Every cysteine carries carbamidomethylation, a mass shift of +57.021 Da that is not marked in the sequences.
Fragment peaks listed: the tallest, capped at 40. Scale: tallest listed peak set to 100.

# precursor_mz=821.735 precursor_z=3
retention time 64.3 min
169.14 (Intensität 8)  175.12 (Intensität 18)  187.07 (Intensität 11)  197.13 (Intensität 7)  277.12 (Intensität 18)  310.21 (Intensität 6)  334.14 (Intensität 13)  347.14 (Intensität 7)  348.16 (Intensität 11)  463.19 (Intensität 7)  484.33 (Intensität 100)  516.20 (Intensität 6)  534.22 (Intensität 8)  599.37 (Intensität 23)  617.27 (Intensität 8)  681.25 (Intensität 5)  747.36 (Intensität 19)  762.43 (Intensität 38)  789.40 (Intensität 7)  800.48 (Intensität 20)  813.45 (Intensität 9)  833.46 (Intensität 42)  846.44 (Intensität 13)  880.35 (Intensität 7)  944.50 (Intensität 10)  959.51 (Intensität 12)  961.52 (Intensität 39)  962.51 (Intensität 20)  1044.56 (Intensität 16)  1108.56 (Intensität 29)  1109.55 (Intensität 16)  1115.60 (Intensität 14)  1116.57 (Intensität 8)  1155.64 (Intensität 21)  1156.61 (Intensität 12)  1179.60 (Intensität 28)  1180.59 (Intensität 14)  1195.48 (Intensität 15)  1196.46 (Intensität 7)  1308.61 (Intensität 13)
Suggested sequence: VGSSSSESCAQDLPVLVGEEGEVK
Certainty: 60%
Alternative assignments: something else (prob. 40%)
Observed mass: 2462.183 Da
Fragment matches:
747.36 y7
846.44 y8
959.51 y9
1155.64 y11
1195.48 b12

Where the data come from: The specimen is from Homo sapiens. The sample: strain: HK-2; material: cells; treatment: sodium oxalate. The digestion used trypsin. Acquisition: HCD on Q Exactive.